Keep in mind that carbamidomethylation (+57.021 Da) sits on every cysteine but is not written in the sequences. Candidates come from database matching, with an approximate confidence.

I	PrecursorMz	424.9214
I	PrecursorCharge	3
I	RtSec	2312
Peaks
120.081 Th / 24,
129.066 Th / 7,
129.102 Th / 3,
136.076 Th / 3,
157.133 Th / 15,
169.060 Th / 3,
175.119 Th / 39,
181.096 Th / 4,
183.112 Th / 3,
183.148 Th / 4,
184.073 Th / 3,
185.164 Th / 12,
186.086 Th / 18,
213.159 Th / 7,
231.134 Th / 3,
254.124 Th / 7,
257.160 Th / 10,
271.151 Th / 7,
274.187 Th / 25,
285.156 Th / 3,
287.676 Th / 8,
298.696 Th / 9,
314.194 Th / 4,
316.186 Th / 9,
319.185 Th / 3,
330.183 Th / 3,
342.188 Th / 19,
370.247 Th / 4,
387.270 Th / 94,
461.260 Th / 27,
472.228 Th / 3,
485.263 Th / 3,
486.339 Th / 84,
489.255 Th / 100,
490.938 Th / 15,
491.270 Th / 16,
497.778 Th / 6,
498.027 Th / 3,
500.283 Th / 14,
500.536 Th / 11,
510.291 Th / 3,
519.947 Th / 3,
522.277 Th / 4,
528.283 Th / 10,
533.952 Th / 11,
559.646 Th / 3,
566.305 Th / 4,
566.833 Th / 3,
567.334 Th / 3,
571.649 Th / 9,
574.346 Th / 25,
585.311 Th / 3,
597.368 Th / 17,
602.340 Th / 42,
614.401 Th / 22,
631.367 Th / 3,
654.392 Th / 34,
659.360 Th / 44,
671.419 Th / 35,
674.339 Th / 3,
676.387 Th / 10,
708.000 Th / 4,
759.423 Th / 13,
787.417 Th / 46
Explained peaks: 175.12 (y1), 274.19 (y2), 387.27 (y3), 486.34 (y4), 614.40 (y5), 671.42 (y6), 271.15 (b2), 342.19 (b3), 489.26 (b4), 602.34 (b5), 659.36 (b6), 330.18 (b6++), 787.42 (b7), 257.16 (y2-NH3), 370.25 (y3-NH3), 597.37 (y5-NH3), 654.39 (y6-NH3), 254.12 (b2-NH3), 472.23 (b4-NH3), 585.31 (b5-NH3), 314.19 (a3), 461.26 (a4), 574.35 (a5), 631.37 (a6), 759.42 (a7), 185.16 (internal VL-CO), 186.09 (internal GQ), 213.16 (internal VL), 285.16 (internal GQV), 120.08 (immonium F)
Candidates:
1. [Carbamyl]-ARAFLGQVLVR (99%)
Elemental formula: C57H97N19O14
Monoisotopic mass: 1271.7462 Da
Precursor error: -3.0 ppm
Protein: DNA-3-methyladenine glycosylase (MPG, P29372)
Location: 99-109
Protein's organism: Homo sapiens

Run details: Sample origin: Homo sapiens. Fragmentation by HCD.